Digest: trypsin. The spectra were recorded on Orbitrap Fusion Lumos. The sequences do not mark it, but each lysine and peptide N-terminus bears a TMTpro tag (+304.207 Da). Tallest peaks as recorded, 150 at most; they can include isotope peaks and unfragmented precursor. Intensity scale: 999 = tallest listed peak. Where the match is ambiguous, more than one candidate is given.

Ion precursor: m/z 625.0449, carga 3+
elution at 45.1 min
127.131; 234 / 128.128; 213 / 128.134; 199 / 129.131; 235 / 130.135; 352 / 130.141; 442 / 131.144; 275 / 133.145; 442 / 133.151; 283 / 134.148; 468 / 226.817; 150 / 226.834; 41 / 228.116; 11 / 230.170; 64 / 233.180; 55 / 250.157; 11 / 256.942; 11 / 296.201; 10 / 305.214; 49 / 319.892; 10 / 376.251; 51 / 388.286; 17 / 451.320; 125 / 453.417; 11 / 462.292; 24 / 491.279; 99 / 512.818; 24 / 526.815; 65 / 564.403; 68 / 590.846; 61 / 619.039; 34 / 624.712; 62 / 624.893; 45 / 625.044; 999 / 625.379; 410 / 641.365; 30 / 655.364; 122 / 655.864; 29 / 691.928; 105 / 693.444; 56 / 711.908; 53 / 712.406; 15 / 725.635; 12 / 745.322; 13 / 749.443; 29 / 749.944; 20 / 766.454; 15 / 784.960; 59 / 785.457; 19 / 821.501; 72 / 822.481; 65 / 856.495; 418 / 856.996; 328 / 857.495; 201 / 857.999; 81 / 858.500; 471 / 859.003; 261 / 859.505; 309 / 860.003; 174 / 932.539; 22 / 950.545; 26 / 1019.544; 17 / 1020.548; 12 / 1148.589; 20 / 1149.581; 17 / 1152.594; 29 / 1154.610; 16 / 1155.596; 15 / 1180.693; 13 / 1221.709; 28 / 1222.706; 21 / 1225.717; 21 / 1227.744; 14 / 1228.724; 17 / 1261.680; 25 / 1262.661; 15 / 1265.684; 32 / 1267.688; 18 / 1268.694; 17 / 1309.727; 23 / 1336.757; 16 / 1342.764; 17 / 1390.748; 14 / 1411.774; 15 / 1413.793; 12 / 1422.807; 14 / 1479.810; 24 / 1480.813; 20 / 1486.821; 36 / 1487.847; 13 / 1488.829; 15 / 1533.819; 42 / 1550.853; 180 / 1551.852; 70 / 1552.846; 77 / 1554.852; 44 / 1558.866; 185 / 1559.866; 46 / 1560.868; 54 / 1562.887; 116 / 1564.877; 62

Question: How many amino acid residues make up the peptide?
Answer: Number of residues: 8.

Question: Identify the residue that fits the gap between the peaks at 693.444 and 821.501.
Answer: Peak-to-peak difference 128.057; matches glutamine (Q), residue mass 128.059.

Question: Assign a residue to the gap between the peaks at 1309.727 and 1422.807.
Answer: They sit 113.080 apart, and that matches leucine or isoleucine (L/I) (residue mass 113.084).

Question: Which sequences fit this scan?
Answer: ADKEQEIK
Reliability: 99%
Lower-ranked matches: none close

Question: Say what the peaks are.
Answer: 451.32 [y1]; 564.40 [y2]; 693.44 [y3]; 821.50 [y4]; 950.55 [y5]; 691.93 [y6^2+]; 749.44 [y7^2+]; 376.25 [b1]; 491.28 [b2]; 462.29 [b3^2+]; 526.82 [b4^2+]; 590.85 [b5^2+]; 1309.73 [b6]; 655.36 [b6^2+]; 1422.81 [b7]; 711.91 [b7^2+]; 932.54 [y5-H2O]; 619.04 [precursor-H2O^3+]; 625.04 [precursor^3+]; 305.21 [tag ion]; 127.13 [reporter ion]; 128.13 [reporter ion]; 128.13 [reporter ion]; 129.13 [reporter ion]; 130.14 [reporter ion]; 130.14 [reporter ion]; 131.14 [reporter ion]; 133.15 [reporter ion]; 133.15 [reporter ion]; 134.15 [reporter ion]; 625.38 [precursor^3+ M+1]; 655.86 [b6^2+ M+1]; 712.41 [b7^2+ M+1]; 749.94 [y7^2+ M+1]

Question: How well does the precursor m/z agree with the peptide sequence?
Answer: Error -0.5 ppm vs. calculated m/z 625.0452.